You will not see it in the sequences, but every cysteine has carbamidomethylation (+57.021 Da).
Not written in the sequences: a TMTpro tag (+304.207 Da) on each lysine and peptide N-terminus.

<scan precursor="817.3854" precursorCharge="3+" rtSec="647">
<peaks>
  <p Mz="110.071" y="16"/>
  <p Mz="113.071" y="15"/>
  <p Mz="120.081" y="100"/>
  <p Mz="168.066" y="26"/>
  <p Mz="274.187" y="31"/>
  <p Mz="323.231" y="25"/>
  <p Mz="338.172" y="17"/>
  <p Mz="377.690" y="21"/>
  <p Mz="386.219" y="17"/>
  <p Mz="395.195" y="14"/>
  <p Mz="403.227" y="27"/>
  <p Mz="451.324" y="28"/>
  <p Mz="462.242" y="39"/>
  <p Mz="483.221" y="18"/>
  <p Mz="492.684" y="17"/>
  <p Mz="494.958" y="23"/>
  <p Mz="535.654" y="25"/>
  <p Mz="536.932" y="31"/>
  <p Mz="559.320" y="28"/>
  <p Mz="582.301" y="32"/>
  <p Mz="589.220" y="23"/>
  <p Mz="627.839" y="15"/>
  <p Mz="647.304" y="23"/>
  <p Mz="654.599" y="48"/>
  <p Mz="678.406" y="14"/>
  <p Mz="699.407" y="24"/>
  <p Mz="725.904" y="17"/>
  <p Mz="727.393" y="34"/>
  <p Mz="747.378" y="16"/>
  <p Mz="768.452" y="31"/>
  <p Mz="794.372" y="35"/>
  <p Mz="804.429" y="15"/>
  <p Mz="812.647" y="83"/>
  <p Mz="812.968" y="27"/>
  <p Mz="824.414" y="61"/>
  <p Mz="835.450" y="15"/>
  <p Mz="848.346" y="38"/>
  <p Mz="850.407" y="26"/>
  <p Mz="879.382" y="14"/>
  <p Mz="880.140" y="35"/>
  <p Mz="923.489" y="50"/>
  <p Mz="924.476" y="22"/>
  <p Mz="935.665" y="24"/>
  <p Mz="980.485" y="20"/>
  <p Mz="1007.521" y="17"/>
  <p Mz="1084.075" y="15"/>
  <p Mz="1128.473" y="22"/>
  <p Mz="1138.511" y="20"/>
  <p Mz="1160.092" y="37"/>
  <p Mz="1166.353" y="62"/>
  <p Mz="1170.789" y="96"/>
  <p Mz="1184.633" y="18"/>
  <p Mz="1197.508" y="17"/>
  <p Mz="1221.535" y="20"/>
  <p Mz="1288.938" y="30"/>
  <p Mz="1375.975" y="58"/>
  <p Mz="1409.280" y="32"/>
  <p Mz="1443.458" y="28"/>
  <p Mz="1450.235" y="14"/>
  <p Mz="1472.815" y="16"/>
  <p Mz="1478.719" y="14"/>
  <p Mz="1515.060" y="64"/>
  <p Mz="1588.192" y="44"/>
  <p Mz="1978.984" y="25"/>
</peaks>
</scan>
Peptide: FEDGAVFLAACSSGDTDEVR (confidence 90%)
Matched intensity: 15% | Cleavages seen: 5 of 19 | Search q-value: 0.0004 | Taxon: Homo sapiens | Measured neutral mass: 2449.134 Da
Annotated peaks: 274.187: y2+; 403.227: y3+; 483.221: y9++; 824.414: b5+; 923.489: b6+; 120.081: Imm-F

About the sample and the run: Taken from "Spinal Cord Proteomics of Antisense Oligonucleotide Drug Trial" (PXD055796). This sample is of Homo sapiens origin. Sample details: run type: fraction series; material: spinal cord tissue; extract: high-pH reversed-phase peptide fraction; fraction: 57. Proteins were cut into peptides with trypsin. Instrument used: Orbitrap Astral. Fragmentation used: HCD.